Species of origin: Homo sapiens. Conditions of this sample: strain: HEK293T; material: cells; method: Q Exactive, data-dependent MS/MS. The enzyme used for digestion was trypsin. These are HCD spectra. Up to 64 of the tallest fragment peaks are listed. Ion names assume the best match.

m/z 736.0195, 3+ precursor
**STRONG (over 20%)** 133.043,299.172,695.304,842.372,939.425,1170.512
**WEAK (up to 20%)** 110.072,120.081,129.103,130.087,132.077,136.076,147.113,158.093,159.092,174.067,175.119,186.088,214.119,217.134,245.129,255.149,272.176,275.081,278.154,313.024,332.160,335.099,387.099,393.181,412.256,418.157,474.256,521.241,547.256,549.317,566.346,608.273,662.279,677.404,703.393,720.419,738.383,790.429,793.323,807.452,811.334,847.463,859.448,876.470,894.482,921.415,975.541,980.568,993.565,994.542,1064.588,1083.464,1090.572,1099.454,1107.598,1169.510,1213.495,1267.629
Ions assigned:
147.113  y1 +K
278.154  y2 +M
393.181  y3 +D
521.241  y4 +Q
608.273  y5 +S
695.304  y6 +S
842.372  y7 +F
939.425  y8 +P
1099.454  y9 +C[Carbamidomethyl]
1213.495  y10 +N
186.088  b2 +NA
299.172  b3 +L
412.256  b4 +I
549.317  b5 +H
720.419  b6 +K[Carbamyl]
807.452  b7 +S
894.482  b8 +S
1107.598  b10 +VN
1267.629  b11 +C[Carbamidomethyl]
129.103  y1-H2O
130.087  y1-NH3
921.415  y8-H2O
703.393  b6-NH3
790.429  b7-NH3
876.470  b8-H2O
975.541  b9-H2O
1090.572  b10-NH3
158.093  a2
214.119  int(VN)
217.134  int(PF-CO)
245.129  int(PF)
275.081  int(NC[Carbamidomethyl])
332.160  int(PFS)
418.157  int(SSQD)
547.256  int(PFSSQ)
662.279  int(PFSSQD)
110.072  imm(H)
120.081  imm(F)
133.043  imm(C(cam))
Suggested sequence: NALIHK[Carbamyl]SSVNC[Carbamidomethyl]PFSSQDMK
Confidence in the match: 0.99
Alternatives: none
Mods: carbamylation on K6 and carbamidomethylation on C11
Theoretical neutral mass: 2205.0307 Da
Error: +2.7 ppm
Matched intensity: 76%
Bonds covered: 17 of 18
Organism: Homo sapiens
Order not fixed by the main ion series: N1-A2